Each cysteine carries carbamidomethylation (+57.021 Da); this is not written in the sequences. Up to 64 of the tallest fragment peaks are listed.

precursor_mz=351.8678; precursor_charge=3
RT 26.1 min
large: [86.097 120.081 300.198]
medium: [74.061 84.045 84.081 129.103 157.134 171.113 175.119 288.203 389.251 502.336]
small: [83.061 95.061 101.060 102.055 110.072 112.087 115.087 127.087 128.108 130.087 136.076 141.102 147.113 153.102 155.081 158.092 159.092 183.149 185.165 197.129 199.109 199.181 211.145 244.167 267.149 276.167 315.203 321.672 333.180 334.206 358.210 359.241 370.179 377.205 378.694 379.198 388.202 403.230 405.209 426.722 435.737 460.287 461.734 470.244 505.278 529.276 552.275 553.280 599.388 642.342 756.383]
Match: AIINHFNPK
Reliability: very high
Modifications: none
Elemental formula: C49H76N14O12
Theoretical neutral mass: 1052.5767 Da
Matched intensity: 46%
Backbone bonds with an ion: 6 of 8
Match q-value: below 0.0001
Order not fixed by the main ion series: A1-I3
Explained peaks:
  74.06 y1²⁺
  84.08 K-NH3 immonium
  86.10 L/I immonium
  110.07 H immonium
  120.08 F immonium
  129.10 y1-H2O
  130.09 y1-NH3
  147.11 y1
  157.13 a2
  244.17 y2
  321.67 y5²⁺
  358.21 y3
  370.18 y6-NH3²⁺
  378.69 y6²⁺
  426.72 y7-NH3²⁺
  505.28 y4
  642.34 y5
  756.38 y6

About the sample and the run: The study covers Homo sapiens and Mus musculus. Sample details: strain: hiPSC-derived induced neurons; material: induced neurons; time: 3 weeks; extract: postsynaptic density fraction. The digestion used trypsin. Instrument: Q Exactive (fragmentation by HCD).